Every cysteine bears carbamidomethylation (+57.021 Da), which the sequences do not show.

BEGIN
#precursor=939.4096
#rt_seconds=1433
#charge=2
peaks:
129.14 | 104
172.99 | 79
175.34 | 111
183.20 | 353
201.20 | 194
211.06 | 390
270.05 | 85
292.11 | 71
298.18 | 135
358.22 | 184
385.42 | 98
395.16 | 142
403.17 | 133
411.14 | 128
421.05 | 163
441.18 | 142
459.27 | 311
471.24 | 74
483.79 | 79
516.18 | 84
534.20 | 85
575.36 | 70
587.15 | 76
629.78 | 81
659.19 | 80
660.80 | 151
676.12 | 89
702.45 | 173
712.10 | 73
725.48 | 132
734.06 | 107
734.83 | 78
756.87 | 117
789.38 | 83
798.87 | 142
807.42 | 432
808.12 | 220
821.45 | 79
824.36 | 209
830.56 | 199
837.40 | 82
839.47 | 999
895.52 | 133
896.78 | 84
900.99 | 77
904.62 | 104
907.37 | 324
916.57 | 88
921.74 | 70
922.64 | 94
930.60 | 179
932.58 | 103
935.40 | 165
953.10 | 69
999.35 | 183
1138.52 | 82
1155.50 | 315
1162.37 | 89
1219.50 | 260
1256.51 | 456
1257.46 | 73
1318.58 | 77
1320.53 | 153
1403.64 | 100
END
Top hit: AEPLFTGYCNHEHRM(ox) - 95%
Mods: oxidation on M15
Formula: C80H116N24O25S2
Calculated monoisotopic mass: 1876.7985 Da
Matched intensity: 38%
Cleavages seen: 9 of 14
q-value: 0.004
Source protein: Beta-hexosaminidase subunit beta (HEXB, Q29548)
Residues: 517-531
Organism: Sus scrofa
What each peak is: 839.47 (y6), 183.20 (b2-H2O), 459.27 (y3), 1219.50 (y9), 830.56 (y13-H2O++), 201.20 (b2), 999.35 (y7), 930.60 (p-H2O++), 1320.53 (y10), 660.80 (y10++), 441.18 (y3-H2O), 298.18 (b3), 725.48 (y5 or y11-H2O++), 411.14 (b4), 1162.37 (y8), 270.05 (a3), 821.45 (y6-H2O), 172.99 (a2)

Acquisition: Origin (species): Sus scrofa domesticus. Experimental condition: strain: Duroc; material: seminal plasma extracellular vesicles; method: nano-LC C18, Orbitrap Fusion Lumos, positive mode, data-dependent acquisition. The protease used was trypsin. Acquired with HCD fragmentation. The fragment scans are low resolution (about ±0.5 m/z).